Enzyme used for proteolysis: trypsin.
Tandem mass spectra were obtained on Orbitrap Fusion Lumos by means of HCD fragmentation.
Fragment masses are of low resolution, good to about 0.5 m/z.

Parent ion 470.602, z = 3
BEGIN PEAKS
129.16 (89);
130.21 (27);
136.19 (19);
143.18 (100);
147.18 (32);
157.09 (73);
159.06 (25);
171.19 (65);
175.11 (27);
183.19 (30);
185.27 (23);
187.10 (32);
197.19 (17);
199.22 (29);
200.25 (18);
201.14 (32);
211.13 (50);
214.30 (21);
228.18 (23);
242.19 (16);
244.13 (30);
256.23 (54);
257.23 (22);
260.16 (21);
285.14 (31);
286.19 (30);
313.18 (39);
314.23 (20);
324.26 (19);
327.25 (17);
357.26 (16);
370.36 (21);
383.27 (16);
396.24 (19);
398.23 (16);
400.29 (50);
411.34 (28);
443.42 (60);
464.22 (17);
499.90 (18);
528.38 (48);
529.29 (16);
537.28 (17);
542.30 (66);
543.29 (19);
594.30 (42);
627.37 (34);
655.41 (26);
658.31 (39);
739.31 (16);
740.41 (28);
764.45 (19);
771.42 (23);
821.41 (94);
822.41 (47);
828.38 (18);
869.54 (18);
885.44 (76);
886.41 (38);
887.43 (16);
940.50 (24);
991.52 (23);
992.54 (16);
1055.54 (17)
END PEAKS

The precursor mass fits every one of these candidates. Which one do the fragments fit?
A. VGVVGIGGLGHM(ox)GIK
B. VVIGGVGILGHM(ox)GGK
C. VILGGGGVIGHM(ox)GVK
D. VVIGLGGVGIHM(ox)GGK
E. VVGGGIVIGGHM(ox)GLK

A, namely VGVVGIGGLGHM(ox)GIK.

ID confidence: secure
Ions assigned:
m/z 129.16: a2 or y1-H2O
m/z 885.44: y9
m/z 157.09: b2
m/z 443.42: y9++
m/z 256.23: b3
m/z 528.38: y11++
m/z 658.31: y6
m/z 886.41: y9 M+1
m/z 627.37: y13++
m/z 147.18: y1
m/z 159.06: y3++
m/z 771.42: y7
m/z 228.18: a3
m/z 260.16: y2
m/z 396.24: b10-H2O++
m/z 499.90: y10++
m/z 828.38: y8
m/z 1055.54: y11
m/z 464.22: y4
m/z 327.25: a4
m/z 242.19: y2-H2O